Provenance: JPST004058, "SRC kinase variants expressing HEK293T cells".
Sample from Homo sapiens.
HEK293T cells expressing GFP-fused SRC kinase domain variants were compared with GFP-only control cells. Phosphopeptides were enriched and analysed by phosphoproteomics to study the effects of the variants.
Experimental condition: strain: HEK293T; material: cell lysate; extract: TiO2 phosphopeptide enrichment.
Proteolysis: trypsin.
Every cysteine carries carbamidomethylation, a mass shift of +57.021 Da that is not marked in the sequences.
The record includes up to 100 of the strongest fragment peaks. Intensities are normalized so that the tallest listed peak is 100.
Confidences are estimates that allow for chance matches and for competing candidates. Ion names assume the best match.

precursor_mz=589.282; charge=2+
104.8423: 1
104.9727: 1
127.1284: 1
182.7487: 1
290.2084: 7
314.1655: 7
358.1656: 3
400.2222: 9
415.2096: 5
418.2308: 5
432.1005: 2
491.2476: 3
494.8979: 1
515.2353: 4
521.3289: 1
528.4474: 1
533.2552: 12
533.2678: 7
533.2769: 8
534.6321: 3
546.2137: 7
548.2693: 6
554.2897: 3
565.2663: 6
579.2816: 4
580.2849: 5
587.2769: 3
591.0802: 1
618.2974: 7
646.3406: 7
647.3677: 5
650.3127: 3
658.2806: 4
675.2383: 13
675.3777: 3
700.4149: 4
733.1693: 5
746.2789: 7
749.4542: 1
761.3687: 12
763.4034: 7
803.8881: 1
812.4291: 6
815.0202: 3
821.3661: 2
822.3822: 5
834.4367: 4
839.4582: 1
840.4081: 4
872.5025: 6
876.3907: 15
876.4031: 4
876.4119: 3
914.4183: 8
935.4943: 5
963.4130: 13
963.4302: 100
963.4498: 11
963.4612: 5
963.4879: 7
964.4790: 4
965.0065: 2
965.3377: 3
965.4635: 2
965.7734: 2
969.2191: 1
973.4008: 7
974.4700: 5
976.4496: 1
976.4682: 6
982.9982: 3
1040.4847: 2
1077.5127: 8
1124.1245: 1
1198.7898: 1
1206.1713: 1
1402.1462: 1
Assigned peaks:
418.2308,y4
533.2552,y5 +D
646.3406,y6 +L
761.3687,y7 +D
876.3907,y8 +D
963.4302,y9 +S
400.2222,y4-H2O
580.2849,prec-H2O++
Call: TLSDDLDEAAK
Probability correct: 99%
Modifications: none | Backbone bonds with an ion: 6 of 10 | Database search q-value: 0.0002 | From protein: RNA cytidine acetyltransferase (NAT10, Q9H0A0) | Position in protein: 932-942 | Protein's organism: Homo sapiens | Residues whose order the peaks leave open: T1-L2, E8-K11